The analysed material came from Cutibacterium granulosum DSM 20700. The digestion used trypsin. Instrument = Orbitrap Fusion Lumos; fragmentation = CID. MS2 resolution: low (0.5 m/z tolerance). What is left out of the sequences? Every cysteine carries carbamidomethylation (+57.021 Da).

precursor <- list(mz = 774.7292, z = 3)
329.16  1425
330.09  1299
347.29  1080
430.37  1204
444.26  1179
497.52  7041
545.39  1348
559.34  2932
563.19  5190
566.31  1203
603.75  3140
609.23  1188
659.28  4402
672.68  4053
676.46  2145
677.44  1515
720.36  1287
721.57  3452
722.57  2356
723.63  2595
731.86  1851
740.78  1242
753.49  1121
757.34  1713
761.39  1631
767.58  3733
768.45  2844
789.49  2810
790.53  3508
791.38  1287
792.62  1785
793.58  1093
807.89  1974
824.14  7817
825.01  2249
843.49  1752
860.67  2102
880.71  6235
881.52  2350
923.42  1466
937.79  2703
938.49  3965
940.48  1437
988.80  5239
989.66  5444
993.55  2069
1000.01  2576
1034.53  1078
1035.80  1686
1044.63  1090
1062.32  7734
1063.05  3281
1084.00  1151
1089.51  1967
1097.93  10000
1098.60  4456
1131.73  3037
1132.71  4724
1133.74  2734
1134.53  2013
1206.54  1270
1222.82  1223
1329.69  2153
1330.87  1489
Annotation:
1097.93,y19++
824.14,y14++
1062.32,y18++
497.52,y8++
880.71,y15++
989.66,b9
988.80,y17++
563.19,b5
767.58,y13++
603.75,y10++
559.34,y4 or b10++
789.49,b7
1329.69,b12
676.46,b6
860.67,b8
993.55,y8
731.86,y12++
843.49,b8-NH3
1330.87,b12 13C
329.16,b3-H2O
444.26,y3
347.29,b3
Top hit: KAFTDLLAEQPDATFDDLRR 0.99
Elemental formula: C102H160N28O34 | Calculated mass: 2321.1652 Da | Share of listed intensity explained: 48% | Backbone bonds with an ion: 11 of 19 | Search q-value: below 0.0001